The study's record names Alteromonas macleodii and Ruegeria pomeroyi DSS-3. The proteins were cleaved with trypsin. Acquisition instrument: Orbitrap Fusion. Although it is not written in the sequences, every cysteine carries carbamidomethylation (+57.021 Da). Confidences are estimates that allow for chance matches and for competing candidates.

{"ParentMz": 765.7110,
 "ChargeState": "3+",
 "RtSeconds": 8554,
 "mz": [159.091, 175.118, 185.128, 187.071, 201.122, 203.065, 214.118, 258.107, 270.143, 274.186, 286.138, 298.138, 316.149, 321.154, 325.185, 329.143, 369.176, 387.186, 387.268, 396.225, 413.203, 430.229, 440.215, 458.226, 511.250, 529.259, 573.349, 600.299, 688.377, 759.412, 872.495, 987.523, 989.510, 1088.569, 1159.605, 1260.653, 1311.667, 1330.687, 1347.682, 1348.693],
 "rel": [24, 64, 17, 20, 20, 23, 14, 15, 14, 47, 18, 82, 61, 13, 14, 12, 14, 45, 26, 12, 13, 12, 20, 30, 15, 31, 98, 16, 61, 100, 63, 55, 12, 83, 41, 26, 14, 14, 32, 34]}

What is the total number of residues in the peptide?
Its length is 23 residues.

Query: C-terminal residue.
Arginine, symbol R.

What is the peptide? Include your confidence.
DSLAAAAGSGFSTATDLADWLVR
Confidence: 99%

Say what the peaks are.
| m/z | ion |
|---|---|
| 759.412 | y6 |
| 573.349 | y4 |
| 1088.569 | y9 |
| 298.138 | b3-H2O |
| 175.118 | y1 |
| 872.495 | y7 |
| 688.377 | y5 |
| 316.149 | b3 |
| 987.523 | y8 |
| 274.186 | y2 |
| 387.186 | b4 |
| 1159.605 | y10 |
| 1348.693 | y12 isotope |
| 1347.682 | y12 |
| 529.259 | b6 |
| 458.226 | b5 |
| 387.268 | y3 |
| 1260.653 | y11 |
| 159.091 | Imm-W |
| 203.065 | b2 |
| 440.215 | b5-H2O |
| 187.071 | internal AD |
| 201.122 | internal SL |
| 185.128 | internal LA |
| 600.299 | b7 |
| 511.250 | b6-H2O |
| 369.176 | b4-H2O |
| 214.118 | internal AAA |
| 430.229 | a5 |

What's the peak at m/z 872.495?
The signal at m/z 872.495 is annotated y7: the last 7 residues (LADWLVR), charge 1+.

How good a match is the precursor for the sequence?
theoretical_mz=765.7132; error=-2.9 ppm.

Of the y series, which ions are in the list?
y1, y2, y3, y4, y5, y6, y7, y8, y9, y10, y11 and y12.